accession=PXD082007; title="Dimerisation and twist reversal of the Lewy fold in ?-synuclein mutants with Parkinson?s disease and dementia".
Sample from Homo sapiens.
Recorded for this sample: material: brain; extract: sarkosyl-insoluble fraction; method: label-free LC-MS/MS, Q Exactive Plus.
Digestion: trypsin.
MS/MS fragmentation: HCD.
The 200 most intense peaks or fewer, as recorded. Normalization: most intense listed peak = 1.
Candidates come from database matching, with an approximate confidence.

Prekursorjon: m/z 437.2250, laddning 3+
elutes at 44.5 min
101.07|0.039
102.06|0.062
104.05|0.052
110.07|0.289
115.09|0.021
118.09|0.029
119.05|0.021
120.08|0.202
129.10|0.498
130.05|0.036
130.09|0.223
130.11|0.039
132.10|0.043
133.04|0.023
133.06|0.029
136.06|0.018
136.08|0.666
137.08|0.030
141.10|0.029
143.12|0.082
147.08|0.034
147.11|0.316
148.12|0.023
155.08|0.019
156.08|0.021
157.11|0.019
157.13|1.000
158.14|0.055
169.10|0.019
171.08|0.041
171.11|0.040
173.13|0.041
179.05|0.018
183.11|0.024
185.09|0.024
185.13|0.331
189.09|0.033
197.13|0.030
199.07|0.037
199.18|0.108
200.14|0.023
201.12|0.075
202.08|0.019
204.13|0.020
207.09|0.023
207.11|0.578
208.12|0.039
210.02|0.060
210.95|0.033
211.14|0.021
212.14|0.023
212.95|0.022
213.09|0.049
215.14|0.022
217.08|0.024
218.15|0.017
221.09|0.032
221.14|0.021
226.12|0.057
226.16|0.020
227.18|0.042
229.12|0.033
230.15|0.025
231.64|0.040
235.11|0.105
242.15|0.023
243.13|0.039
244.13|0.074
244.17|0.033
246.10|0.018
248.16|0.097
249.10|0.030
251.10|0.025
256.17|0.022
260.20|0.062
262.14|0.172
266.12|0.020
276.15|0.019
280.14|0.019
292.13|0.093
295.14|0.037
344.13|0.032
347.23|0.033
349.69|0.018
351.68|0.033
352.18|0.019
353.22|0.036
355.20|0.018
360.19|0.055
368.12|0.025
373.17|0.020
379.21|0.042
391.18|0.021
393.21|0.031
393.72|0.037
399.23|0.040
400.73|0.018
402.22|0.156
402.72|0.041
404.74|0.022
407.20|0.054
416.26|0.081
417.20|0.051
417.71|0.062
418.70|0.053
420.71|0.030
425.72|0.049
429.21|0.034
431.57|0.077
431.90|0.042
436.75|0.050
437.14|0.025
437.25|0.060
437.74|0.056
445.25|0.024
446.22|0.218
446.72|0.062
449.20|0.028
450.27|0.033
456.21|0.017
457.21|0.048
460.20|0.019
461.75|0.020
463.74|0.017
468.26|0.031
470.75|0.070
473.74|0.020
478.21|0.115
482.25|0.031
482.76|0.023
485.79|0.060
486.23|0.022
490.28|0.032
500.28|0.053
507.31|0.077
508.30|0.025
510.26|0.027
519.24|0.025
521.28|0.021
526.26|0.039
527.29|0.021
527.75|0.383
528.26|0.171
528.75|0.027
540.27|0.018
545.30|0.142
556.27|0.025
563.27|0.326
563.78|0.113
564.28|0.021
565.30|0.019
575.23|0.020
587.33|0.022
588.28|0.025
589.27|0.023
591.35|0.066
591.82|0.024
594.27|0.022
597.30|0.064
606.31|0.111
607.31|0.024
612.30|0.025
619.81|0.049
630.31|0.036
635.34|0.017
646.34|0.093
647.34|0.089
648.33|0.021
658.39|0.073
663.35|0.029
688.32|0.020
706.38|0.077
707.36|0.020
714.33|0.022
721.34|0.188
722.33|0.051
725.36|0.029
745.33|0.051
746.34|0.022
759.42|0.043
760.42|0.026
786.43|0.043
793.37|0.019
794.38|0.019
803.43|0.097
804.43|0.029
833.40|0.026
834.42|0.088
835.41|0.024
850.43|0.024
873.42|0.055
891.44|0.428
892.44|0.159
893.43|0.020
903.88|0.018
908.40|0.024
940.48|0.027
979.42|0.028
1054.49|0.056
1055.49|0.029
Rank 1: ALAYGLDKSEDK
Reliability: 0.99
Also possible: -
PTMs: none
Calculated monoisotopic mass: 1308.6561 Da
Error: -2.3 ppm
Protein match: Stress-70 protein, mitochondrial (HSPA9, P38646)
Protein positions: 227-238
Protein's organism: Homo sapiens
Termini: one end was not made by the enzyme
Order taken from the database: none
Peaks accounted for:
147.11	y1
262.14	y2
391.18	y3
478.21	y4
606.31	y5
721.34	y6
834.42	y7
417.71	y7^2+
891.44	y8
446.22	y8^2+
1054.49	y9
527.75	y9^2+
563.27	y10^2+
619.81	y11^2+
185.13	b2
256.17	b3
129.10	y1-18
130.09	y1-17
244.13	y2-18
373.17	y3-18
460.20	y4-18
519.24	y9-17^2+
157.13	a2
143.12	internal GL-28
171.11	internal GL
189.09	internal SE-28
199.07	internal SE-18
201.12	internal LD-28
207.11	internal AY-28
217.08	internal SE
221.09	internal YG
229.12	internal LD
235.11	internal AY
292.13	internal AYG
449.20	internal YGLD
102.06	Imm-E
136.08	Imm-Y
130.11	y1-18 isotope
137.08	Imm-Y isotope
148.12	y1 isotope
158.14	a2 isotope
208.12	internal AY-28 isotope
446.72	y8^2+ isotope
528.26	y9^2+ isotope
563.78	y10^2+ isotope
607.31	y5 isotope
835.41	y7 isotope
892.44	y8 isotope